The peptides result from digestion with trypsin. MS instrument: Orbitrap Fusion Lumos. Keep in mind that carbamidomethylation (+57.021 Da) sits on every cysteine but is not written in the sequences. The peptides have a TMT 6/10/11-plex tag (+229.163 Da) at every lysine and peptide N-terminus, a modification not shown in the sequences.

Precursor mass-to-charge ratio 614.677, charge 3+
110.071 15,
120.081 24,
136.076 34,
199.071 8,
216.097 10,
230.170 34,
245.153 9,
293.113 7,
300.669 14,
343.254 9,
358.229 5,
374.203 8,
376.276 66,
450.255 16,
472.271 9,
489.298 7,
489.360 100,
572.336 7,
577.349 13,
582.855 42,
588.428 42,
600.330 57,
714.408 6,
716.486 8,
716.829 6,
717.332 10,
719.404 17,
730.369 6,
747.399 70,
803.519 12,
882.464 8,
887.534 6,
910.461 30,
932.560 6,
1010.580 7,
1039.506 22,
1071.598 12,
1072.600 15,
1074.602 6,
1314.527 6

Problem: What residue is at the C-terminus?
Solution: The residue is lysine (K).

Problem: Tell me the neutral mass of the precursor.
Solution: From (m/z − 1.00728) × 3 we get 1841.009 Da.

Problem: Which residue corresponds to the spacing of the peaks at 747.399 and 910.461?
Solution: Between the peaks lies a gap of 163.062, matching tyrosine (Y), for which the residue mass is 163.063.

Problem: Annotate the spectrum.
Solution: 376.276 -> y1 +K, 489.360 -> y2 +I, 588.428 -> y3 +V, 716.486 -> y4 +Q, 803.519 -> y5 +S, 932.560 -> y6 +E, 358.229 -> b1 +Q, 472.271 -> b2 +N, 600.330 -> b3 +Q, 747.399 -> b4 +F, 910.461 -> b5 +Y, 1039.506 -> b6 +E, 730.369 -> b4-17, 572.336 -> a3, 719.404 -> a4, 882.464 -> a5, 216.097 -> internal SQ, 293.113 -> internal YE, 120.081 -> imm F, 136.076 -> imm Y, 230.170 -> cleaved tag

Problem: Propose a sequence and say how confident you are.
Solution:
1. QNQFYESQVIK - 0.99